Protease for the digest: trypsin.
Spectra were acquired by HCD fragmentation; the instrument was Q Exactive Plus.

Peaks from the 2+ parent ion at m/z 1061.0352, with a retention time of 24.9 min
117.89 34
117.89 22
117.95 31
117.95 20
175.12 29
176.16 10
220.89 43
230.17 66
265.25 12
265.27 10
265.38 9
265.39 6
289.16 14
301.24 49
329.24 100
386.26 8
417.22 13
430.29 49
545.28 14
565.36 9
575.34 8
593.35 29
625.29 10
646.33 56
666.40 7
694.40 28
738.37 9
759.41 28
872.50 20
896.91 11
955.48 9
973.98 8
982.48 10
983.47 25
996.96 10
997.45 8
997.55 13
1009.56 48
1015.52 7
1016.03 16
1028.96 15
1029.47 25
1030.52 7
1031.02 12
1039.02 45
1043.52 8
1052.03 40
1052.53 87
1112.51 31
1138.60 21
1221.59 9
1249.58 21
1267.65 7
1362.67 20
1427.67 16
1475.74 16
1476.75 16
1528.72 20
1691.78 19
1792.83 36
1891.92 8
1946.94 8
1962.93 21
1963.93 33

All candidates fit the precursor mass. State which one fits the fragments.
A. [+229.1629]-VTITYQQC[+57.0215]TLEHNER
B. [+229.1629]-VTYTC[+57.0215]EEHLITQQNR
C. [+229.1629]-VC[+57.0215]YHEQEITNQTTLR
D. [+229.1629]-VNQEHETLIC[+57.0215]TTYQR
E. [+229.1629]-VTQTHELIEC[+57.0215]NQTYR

Selected: B, [+229.1629]-VTYTC[+57.0215]EEHLITQQNR. Matches among the b and y ions: 8 for A, 28 for B, 7 for C, 6 for D and 8 for E.

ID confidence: 0.99
Fragment ions: 329.24 (b(1)+); 1052.53 (precursor-NH3++); 230.17 (whole tag); 646.33 (y(5)+); 301.24 (a(1)+); 430.29 (b(2)+); 1009.56 (y(8)+); 1052.03 (precursor-H2O++); 1792.83 (y(14)+); 1112.51 (b(7)+); 593.35 (b(3)+); 175.12 (y(1)+); 694.40 (b(4)+); 759.41 (y(6)+); 983.47 (b(6)+); 1138.60 (y(9)+); 1249.58 (b(8)+); 1528.72 (y(12)+); 1362.67 (b(9)+); 872.50 (y(7)+); 1691.78 (y(13)+); 1427.67 (y(11)+); 1476.75 (b(10)+ iso1); 1475.74 (b(10)+); 545.28 (y(4)+); 289.16 (y(2)+); 417.22 (y(3)+); 896.91 (y(14)++); 625.29 (b(8)++); 738.37 (b(10)++); 565.36 (a(3)+); 955.48 (a(6)+); 1946.94 (b(14)+); 973.98 (b(14)++); 575.34 (b(3)-H2O+); 666.40 (a(4)+); 1267.65 (y(10)+)